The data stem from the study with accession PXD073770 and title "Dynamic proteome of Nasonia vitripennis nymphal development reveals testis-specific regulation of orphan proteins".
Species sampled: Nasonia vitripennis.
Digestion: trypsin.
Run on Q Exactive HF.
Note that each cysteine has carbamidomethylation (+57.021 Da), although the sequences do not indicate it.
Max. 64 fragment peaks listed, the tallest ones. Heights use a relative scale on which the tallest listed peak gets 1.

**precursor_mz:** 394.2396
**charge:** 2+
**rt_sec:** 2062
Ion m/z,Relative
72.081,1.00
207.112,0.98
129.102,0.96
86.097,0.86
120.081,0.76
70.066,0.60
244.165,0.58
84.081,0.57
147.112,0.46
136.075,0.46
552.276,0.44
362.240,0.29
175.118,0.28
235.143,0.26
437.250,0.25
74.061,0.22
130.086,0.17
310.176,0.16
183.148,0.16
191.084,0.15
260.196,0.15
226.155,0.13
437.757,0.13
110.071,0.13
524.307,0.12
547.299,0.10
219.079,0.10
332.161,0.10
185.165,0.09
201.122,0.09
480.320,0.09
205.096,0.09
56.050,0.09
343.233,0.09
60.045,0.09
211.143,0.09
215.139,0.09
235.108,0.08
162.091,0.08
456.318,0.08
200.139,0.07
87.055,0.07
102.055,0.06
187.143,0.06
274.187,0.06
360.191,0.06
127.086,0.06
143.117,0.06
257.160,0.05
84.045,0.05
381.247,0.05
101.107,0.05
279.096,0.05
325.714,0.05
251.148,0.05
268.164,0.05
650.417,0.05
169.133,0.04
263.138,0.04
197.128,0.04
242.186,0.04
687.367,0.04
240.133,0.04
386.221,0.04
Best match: M[+15.9949]ALIVPK 99%
PTMs: oxidation on M1
Formula: C36H66N8O9S
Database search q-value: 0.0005
Residues the ladder does not order: M1-A2
Annotation:
immonium V: 72.081
y1-H2O: 129.102
immonium L/I: 86.097
immonium P: 70.066
y2: 244.165
immonium K-NH3: 84.081
y1: 147.112
precursor-CH4SO++: 362.240
y1-NH3: 130.086
a2: 191.084
y2-H2O: 226.155
b2: 219.079
b3: 332.161
b5-CH4SO: 480.320
y3: 343.233
y4: 456.318
b4-CH4SO: 381.247
immonium K: 101.107
b3-CH4SO: 268.164